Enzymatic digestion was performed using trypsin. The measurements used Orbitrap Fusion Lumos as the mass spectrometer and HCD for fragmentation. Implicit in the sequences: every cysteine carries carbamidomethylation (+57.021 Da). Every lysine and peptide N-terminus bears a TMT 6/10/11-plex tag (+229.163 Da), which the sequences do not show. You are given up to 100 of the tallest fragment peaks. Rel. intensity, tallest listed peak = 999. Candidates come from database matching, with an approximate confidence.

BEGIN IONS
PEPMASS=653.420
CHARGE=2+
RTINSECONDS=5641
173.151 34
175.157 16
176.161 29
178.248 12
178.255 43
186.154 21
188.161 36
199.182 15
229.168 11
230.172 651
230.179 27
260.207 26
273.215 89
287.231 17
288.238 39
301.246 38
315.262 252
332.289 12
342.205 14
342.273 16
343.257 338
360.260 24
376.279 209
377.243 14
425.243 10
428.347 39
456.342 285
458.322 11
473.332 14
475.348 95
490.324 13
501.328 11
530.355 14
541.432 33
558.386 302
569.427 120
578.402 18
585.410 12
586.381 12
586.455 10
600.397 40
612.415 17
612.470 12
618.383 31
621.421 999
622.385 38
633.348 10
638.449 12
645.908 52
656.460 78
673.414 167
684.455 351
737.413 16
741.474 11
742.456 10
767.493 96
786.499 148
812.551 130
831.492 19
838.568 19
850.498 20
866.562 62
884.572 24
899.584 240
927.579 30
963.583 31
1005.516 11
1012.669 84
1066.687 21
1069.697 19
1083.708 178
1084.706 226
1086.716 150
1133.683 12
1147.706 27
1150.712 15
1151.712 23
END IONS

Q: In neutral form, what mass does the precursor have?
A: That works out to 1304.825 Da: (m/z − 1.00728) × 2.

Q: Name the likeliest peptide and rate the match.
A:
* ILLDM[Oxidation]VK [confident]

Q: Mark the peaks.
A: 376.279 [y1], 475.348 [y2], 622.385 [y3], 737.413 [y4], 850.498 [y5], 963.583 [y6], 343.257 [b1], 456.342 [b2], 569.427 [b3], 684.455 [b4], 831.492 [b5], 458.322 [y2-NH3], 558.386 [y3-CH4SO], 673.414 [y4-CH4SO], 786.499 [y5-CH4SO], 899.584 [y6-CH4SO], 767.493 [b5-CH4SO], 866.562 [b6-CH4SO], 315.262 [a1], 428.347 [a2], 541.432 [a3], 656.460 [a4], 621.421 [prec-CH4SO++], 342.205 [internal LLD], 230.172 [whole tag]

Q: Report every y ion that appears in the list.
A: y1, y2, y3, y4, y5 and y6.

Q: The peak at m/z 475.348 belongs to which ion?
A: m/z 475.348 represents y2, namely the last 2 residues (VK), charge 1+.

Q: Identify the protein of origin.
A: Phosphopentomutase (deoB, B8FPN5), residues 219 to 225.